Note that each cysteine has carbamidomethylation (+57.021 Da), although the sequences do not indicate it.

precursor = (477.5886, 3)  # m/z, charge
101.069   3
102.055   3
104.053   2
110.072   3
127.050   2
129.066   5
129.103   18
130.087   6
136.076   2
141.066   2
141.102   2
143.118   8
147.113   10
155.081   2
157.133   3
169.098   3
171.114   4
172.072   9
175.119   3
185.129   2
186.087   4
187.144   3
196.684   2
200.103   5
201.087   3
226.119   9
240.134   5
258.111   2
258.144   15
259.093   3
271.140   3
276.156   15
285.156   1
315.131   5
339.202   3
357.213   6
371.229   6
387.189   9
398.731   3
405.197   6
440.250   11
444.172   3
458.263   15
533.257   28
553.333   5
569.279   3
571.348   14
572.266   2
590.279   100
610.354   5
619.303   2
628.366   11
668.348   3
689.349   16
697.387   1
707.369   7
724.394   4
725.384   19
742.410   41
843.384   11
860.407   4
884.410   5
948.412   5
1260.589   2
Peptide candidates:
- KEVTIGNVGGAEEK (confidence 99%)
Chemical formula: C60H103N17O23 | Monoisotopic mass: 1429.7413 Da | Bonds covered: 11 of 13 | Protein: DNA-directed RNA polymerase (SMACR_01041, A0A8S8ZUZ9) | Protein positions: 1292-1305 | Precursor neutral mass: 1429.744 Da | Specificity: one end was not made by the enzyme | Order not shown by the fragments: K1-E2, G10-A11
Peaks accounted for:
* 102.055 = immonium E
* 129.066 = GA internal
* 129.103 = y1-H2O
* 130.087 = y1-NH3
* 143.118 = IG-CO internal
* 147.113 = y1
* 171.114 = IG internal
* 172.072 = GN internal
* 186.087 = GGA internal
* 201.087 = AE internal
* 240.134 = b2-H2O
* 258.111 = GAE internal
* 258.144 = b2
* 259.093 = EE internal
* 271.140 = GNV internal
* 276.156 = y2
* 285.156 = IGN internal
* 315.131 = GGAE internal
* 339.202 = b3-H2O
* 357.213 = b3
* 371.229 = VTIG internal
* 387.189 = y3-H2O
* 405.197 = y3
* 440.250 = b4-H2O
* 458.263 = b4
* 533.257 = y5
* 553.333 = b5-H2O
* 571.348 = b5
* 572.266 = y6-H2O
* 590.279 = y6
* 610.354 = b6-H2O
* 628.366 = b6
* 689.349 = y7
* 724.394 = b7-H2O
* 725.384 = b7-NH3
* 742.410 = b7
* 843.384 = y9-NH3
* 860.407 = y9

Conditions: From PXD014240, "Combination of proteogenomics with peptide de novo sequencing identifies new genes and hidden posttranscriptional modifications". The sample is from Sordaria macrospora. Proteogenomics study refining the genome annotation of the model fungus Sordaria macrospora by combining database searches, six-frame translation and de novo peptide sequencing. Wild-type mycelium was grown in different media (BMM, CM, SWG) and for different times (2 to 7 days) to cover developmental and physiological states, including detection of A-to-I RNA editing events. Conditions of this sample: strain: R19027 (wild type); genotype: wild type; genome: PRJNA391581; material: mycelium; time: 7 days; medium: BMM liquid medium; method: trypsin digestion, pH 8. Protease used: trypsin.